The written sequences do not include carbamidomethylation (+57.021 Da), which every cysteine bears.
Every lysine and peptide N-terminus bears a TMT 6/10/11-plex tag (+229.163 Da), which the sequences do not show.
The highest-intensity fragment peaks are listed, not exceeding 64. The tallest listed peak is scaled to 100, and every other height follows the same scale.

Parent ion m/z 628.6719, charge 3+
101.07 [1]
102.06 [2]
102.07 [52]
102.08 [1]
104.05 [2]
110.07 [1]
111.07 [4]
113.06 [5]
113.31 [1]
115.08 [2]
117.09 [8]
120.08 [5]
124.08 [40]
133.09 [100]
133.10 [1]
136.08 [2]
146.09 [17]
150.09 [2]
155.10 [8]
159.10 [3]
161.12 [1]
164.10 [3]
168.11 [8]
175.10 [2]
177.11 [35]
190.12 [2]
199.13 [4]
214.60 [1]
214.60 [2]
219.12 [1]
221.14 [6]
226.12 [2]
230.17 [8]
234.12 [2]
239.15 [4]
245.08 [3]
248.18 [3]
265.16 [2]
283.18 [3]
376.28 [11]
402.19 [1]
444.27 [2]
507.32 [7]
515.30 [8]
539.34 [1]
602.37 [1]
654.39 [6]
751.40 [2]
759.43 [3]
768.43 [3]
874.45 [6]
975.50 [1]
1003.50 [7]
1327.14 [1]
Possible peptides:
* VDALMDEINFMK 99%
Chemical formula: C78[13C]8H140N16[15N]2O24S2 | Error: +0.0 ppm | Share of listed intensity explained: 18% | Backbone bonds with an ion: 9 of 11 | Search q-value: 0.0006 | Taxon: Homo sapiens
Identified fragments: 102.06: Imm-E | 104.05: Imm-M | 120.08: Imm-F | 230.17: intact tag | 376.28: y(1) | 444.27: b(2) | 507.32: y(2) | 515.30: b(3) | 654.39: y(3) | 751.40: y(4)-NH3 | 759.43: b(5) | 768.43: y(4) | 874.45: b(6) | 975.50: a(7) | 1003.50: b(7)

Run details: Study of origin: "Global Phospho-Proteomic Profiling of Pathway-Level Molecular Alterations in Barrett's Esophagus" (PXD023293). Organism of origin: Homo sapiens. Experimental condition: material: esophageal biopsy; multiplexed: Barrett's esophagus, paired adjacent normal and non-Barrett's control biopsies. enzyme=trypsin. Analysis was carried out on Q Exactive HF-X. The peak lists were processed by MaxQuant, which moves fragments of known charge to their 1+ m/z.